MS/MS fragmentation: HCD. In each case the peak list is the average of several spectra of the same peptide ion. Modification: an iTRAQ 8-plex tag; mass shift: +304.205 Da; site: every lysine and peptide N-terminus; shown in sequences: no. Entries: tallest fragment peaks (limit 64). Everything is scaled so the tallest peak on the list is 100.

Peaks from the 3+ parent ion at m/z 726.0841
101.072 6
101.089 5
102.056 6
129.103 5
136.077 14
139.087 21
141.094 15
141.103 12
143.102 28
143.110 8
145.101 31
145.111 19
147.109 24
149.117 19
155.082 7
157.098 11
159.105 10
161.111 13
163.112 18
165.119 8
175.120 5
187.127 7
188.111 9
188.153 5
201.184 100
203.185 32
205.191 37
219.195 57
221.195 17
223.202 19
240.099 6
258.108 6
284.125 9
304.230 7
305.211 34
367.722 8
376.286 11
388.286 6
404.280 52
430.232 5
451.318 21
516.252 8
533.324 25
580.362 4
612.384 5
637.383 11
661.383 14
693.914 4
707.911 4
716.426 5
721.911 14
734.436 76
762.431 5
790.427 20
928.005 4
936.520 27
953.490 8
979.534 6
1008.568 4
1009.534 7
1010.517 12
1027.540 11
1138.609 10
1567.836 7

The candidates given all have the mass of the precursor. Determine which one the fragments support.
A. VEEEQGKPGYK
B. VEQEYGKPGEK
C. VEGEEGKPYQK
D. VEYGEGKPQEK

VEQEYGKPGEK (B). How many b and y ions match? 3 for A, 14 for B, 3 for C and 4 for D.

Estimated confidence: 0.99
What each peak is: immonium Q = 101.072; immonium E = 102.056; immonium Y = 136.077; internal PGE = 284.125; cleaved tag = 305.211; y4++ = 367.722; a1 = 376.286; b1 = 404.280; y1 = 451.318; b2 = 533.324; y2 = 580.362; y6++ = 612.384; y3 = 637.383; b3 = 661.383; y7++ = 693.914; y4-H2O = 716.426; b7++ = 721.911; y4 = 734.436; a4 = 762.431; b4 = 790.427; b5 = 953.490; b6 = 1010.517